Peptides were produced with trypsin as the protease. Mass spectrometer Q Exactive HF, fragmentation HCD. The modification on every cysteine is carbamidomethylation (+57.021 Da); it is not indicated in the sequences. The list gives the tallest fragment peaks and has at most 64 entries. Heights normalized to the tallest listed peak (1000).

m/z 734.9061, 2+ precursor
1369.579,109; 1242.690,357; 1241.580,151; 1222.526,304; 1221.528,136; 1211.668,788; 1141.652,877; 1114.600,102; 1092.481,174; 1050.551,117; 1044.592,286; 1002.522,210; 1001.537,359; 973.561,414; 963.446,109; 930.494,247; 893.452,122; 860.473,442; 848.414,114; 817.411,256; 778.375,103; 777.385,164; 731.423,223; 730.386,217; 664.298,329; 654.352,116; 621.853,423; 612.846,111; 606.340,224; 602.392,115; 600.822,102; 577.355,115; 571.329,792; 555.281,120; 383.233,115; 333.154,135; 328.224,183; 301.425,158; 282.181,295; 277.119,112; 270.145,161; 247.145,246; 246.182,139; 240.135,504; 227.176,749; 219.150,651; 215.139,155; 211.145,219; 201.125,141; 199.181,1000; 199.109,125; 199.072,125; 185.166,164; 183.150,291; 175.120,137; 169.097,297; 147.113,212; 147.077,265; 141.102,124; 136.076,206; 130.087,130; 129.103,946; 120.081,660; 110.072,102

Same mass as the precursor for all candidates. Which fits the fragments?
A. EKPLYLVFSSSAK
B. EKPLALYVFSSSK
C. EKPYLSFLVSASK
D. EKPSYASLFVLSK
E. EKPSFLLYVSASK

Option B, EKPLALYVFSSSK. Matched b and y ion counts: 5 for A, 8 for B, 4 for C, 4 for D and 5 for E.

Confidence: 0.99
Matched peaks:
147.113  y1
555.281  y5
654.352  y6
817.411  y7
930.494  y8
1001.537  y9
1211.668  y11
606.340  y11++
129.103  y1-H2O
130.087  y1-NH3
240.135  b2-H2O
1044.592  b9-NH3
282.181  internal PLA
120.081  F immonium
136.076  Y immonium
Likely co-fragmented peptide: VFEEDALSWEDK [z=2] - b2 247.145, y5 664.298, y6 777.385, y7 848.414, y8 963.446, y9 1092.481, y10 1221.528